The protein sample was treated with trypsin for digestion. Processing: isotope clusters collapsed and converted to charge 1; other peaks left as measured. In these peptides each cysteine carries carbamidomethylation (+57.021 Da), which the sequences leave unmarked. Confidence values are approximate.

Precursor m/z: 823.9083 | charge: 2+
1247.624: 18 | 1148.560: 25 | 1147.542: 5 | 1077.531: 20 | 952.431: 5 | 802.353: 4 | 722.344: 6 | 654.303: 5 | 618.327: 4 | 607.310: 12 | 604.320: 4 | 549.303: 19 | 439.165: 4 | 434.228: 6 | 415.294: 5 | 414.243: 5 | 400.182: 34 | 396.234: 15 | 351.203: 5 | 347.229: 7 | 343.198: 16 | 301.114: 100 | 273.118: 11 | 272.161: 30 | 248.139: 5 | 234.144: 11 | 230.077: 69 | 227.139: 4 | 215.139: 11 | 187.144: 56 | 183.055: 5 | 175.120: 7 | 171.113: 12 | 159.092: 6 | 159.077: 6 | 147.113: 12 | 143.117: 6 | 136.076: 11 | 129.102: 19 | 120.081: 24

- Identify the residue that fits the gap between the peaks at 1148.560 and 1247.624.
  Delta = 99.064; match: valine (V) (residue mass 99.068).

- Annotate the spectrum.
  y1 +K	147.11
y2 +S	234.14
y3 +I	347.23
y5 +ME	607.31
y6 +D	722.34
y11	1077.53
y12 +A	1148.56
y13 +V	1247.62
b2 +ND	230.08
b3 +A	301.11
b4 +V	400.18
y1-H2O	129.10
a3	273.12
internal AV-CO	143.12
internal AV	171.11

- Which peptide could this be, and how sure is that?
  NDAVVAGGGAIDMEISK
Est. probability: 0.99

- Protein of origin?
  T-complex protein 1 subunit eta (LOC118278805, A0A9R0E6B0, Spodoptera frugiperda), residues 411 to 427 (not unique: other genes encoding it, 2).